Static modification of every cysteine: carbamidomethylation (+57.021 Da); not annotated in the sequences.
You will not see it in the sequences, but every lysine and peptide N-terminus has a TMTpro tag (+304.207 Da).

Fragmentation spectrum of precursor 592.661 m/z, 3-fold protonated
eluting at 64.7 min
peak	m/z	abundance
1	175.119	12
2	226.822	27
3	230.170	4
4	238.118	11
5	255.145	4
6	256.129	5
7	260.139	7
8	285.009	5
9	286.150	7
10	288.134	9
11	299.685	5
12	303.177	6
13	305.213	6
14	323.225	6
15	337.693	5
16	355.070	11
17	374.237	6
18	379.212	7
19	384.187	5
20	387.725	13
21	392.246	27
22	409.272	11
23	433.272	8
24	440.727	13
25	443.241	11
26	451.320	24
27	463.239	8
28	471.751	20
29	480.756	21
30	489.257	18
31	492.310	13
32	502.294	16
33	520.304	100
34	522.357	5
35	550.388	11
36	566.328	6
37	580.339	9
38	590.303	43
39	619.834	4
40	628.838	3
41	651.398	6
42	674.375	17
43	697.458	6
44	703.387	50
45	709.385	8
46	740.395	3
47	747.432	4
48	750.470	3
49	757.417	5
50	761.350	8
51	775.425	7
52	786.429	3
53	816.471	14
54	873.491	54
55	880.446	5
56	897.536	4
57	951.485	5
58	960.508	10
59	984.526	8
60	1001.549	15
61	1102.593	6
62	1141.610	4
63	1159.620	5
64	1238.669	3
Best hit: SQPGTQGLLTWQR
Confidence: almost certain, 99%
Other possibilities: none in contention
Modifications: only the fixed ones | Molecular formula: C72[13C]7H127N21[15N]2O23 | Theoretical neutral mass: 1774.9651 Da | Bonds covered: 12 of 12 | Species: Bdellovibrio bacteriovorus | Precursor neutral mass: 1774.961 Da | Order not shown by the fragments: none
Annotation:
175.12 → y1+
238.12 → internal-PGT-H2O
256.13 → internal-PGT
260.14 → internal-TW-CO
286.15 → y2-NH3+
288.13 → internal-TW
303.18 → y2+
305.21 → cleaved tag
384.19 → internal-QPGT
392.25 → b1+
489.26 → y3+
492.31 → a2+
502.29 → b2-H2O+
520.30 → b2+
590.30 → y4+
619.83 → y11-H2O++
628.84 → y11++
674.38 → b4+
703.39 → y5+
747.43 → a5+
757.42 → b5-H2O+
775.43 → b5+
816.47 → y6+
873.49 → y7+
960.51 → b7+
984.53 → y8-NH3+
1001.55 → y8+
1102.59 → y9+
1141.61 → y10-H2O+
1159.62 → y10+
1238.67 → y11-H2O+
Further peaks fit a co-eluting peptide: AGFENGAQFVK (3+, m/z 592.67): b2+ 433.27, y1+ 451.32, y2+ 550.39, b3+ 580.34, y3+ 697.46, b4+ 709.39, b6+ 880.45, b7+ 951.49

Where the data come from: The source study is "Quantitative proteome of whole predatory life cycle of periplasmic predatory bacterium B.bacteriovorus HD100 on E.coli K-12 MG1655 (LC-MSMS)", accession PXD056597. Source species: Bdellovibrio bacteriovorus HD100. Sample details: strain: HD100 and K-12 MG1655; material: cell pellet; genotype: wild type; medium: Ca/HEPES buffer. Enzyme used for proteolysis: trypsin. Mass spectrometer: Orbitrap Fusion Lumos.